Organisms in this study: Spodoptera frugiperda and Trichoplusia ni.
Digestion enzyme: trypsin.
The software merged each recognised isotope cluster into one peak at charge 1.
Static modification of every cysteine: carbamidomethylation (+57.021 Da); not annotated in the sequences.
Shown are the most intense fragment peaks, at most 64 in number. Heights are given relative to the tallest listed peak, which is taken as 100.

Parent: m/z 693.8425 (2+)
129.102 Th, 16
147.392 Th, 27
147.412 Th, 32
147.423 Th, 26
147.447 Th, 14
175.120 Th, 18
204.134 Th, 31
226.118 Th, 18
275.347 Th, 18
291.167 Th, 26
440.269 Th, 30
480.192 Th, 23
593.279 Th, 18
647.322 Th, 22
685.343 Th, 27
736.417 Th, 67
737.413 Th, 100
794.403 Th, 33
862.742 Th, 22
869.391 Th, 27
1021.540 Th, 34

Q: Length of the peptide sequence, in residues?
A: Length: 12 residues.

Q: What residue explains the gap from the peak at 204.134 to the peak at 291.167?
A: Taking the difference yields 87.033, in agreement with serine (S), residue mass 87.032.

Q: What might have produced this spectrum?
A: NNHNIFEVQSGK
Confidence in the match: confident, 99%

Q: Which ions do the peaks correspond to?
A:
  129.10 y1-H2O
  204.13 y2
  291.17 y3
  480.19 b4
  593.28 b5
  794.40 y7
  869.39 b7
  1021.54 y9

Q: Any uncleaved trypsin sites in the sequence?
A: Missed cleavages: none.